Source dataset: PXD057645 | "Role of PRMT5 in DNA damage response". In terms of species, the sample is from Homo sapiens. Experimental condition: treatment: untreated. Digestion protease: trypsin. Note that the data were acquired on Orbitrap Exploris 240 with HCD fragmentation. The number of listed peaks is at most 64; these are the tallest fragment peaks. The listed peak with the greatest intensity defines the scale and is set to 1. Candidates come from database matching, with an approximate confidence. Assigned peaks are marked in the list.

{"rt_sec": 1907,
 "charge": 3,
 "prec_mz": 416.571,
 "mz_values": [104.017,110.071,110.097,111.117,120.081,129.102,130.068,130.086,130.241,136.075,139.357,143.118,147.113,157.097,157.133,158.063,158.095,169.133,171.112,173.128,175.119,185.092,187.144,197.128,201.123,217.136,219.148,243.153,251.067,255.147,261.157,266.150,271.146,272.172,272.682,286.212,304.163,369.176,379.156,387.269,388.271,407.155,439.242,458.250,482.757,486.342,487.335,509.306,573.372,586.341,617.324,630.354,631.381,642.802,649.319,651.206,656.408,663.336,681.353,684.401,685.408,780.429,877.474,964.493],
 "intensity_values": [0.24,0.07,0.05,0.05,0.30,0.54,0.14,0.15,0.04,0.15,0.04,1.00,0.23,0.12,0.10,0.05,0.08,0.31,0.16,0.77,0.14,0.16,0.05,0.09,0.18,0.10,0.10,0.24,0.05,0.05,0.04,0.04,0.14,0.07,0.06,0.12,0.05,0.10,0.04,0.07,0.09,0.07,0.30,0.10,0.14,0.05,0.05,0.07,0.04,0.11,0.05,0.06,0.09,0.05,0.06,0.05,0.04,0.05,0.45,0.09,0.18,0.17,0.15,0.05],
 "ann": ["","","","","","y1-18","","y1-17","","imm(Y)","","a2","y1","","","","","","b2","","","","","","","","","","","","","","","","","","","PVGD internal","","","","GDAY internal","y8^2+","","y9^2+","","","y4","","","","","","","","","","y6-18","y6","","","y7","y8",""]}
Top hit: GIISPVGDAYKK
Assignment confidence: high
Modifications: none
Elemental formula: C57H94N14O17
Calculated monoisotopic mass: 1246.6921 Da
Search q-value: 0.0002
Organism: Homo sapiens
Order not fixed by the main ion series: G1-I2, G7-D8, A9-K11